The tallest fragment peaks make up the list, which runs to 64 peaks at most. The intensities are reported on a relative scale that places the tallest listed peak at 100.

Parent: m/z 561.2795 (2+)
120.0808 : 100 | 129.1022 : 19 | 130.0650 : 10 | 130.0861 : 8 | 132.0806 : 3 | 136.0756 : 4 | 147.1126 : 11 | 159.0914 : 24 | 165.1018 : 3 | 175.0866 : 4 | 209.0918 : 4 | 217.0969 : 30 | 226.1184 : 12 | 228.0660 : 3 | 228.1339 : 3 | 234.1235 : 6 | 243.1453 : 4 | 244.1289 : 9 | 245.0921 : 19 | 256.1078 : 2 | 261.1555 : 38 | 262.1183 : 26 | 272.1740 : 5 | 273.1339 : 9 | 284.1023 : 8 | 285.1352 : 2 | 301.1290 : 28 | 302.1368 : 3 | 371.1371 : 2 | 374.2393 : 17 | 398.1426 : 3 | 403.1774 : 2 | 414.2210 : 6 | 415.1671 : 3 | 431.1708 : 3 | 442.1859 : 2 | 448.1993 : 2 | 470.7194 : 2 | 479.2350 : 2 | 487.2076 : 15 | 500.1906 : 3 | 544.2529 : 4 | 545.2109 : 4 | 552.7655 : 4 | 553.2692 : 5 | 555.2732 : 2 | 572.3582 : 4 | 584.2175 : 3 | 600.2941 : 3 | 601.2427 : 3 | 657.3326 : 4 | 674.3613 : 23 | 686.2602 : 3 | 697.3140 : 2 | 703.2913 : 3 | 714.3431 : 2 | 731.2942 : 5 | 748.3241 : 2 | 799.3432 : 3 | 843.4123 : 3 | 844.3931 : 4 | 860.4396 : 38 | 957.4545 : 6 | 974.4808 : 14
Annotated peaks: {"y1": 147.1126, "y2": 261.1555, "y3": 374.2393, "y5": 674.3613, "y6": 860.4396, "y7": 974.4808, "b2": 262.1183, "b3": 448.1993, "b5": 748.3241, "y1-H2O": 129.1022, "y1-NH3": 130.0861, "y2-H2O": 243.1453, "y2-NH3": 244.1289, "y5-NH3": 657.3326, "y6-NH3": 843.4123, "y7-NH3++": 479.2350, "b2-NH3": 245.0921, "b3-NH3": 431.1708, "b4-NH3": 545.2109, "b5-NH3": 731.2942, "a2": 234.1235, "prec-NH3++": 552.7655, "internal IN": 228.1339, "internal NW-CO": 273.1339, "internal NW": 301.1290, "internal WNW": 487.2076, "internal WNWI": 600.2941, "imm F": 120.0808, "imm W": 159.0914, "prec-NH3++ isotope": 553.2692}
Assignment: FNWNWINK - 0.99
Modifications: none
Chemical formula: C55H72N14O12
Monoisotopic mass: 1120.5454 Da
Share of listed intensity explained: 74%
Source protein: Hypoxia-inducible factor 1-alpha inhibitor (HIF1AN, Q9NWT6)
Protein positions: 165-172
Observed mass: 1120.544 Da

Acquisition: Taxonomy: Homo sapiens. Fragmented using HCD.